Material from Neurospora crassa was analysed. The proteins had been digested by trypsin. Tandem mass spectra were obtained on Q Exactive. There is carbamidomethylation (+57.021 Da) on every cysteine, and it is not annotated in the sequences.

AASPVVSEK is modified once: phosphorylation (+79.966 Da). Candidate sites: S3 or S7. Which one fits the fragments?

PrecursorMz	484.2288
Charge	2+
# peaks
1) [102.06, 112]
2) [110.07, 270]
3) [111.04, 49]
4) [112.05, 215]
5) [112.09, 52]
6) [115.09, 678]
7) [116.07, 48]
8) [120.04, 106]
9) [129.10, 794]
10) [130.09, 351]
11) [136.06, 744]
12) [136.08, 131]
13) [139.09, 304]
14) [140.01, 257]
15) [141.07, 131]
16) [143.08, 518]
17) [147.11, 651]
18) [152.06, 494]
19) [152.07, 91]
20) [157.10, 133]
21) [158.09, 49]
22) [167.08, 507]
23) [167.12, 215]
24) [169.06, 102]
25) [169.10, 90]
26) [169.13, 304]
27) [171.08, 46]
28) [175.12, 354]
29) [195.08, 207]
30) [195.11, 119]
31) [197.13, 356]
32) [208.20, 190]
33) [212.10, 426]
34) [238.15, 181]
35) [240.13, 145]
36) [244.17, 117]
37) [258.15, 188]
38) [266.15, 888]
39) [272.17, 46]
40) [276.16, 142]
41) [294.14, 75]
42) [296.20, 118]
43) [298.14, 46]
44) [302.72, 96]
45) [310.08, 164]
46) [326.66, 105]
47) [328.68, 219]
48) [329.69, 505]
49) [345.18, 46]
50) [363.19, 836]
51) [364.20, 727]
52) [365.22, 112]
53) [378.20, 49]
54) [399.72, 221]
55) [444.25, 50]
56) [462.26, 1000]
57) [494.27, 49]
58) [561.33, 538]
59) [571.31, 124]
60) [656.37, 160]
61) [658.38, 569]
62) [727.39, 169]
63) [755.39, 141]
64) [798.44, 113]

Evidence: y3 at 363.19, y4 at 462.26 and y6 at 658.38. Fits S3. Does not fit S7. With the modification at S3, the peptide reads AAS[Phospho]PVVSEK.

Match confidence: 99%
Fragment annotation: 147.11 is y1 +K; 276.16 is y2 +E; 363.19 is y3 +S; 462.26 is y4 +V; 561.33 is y5 +V; 658.38 is y6 +P; 329.69 is y6²⁺; 143.08 is b2 +AA; 310.08 is b3 +S[Phospho]; 129.10 is y1-H2O; 130.09 is y1-NH3; 258.15 is y2-H2O; 345.18 is y3-H2O; 444.25 is y4-H2O; 727.39 is y7-H3PO4; 364.20 is y7-H3PO4²⁺; 798.44 is y8-H3PO4; 399.72 is y8-H3PO4²⁺; 212.10 is b3-H3PO4; 115.09 is a2; 169.13 is int. PV-CO; 197.13 is int. PV; 296.20 is int. PVV; 102.06 is imm(E)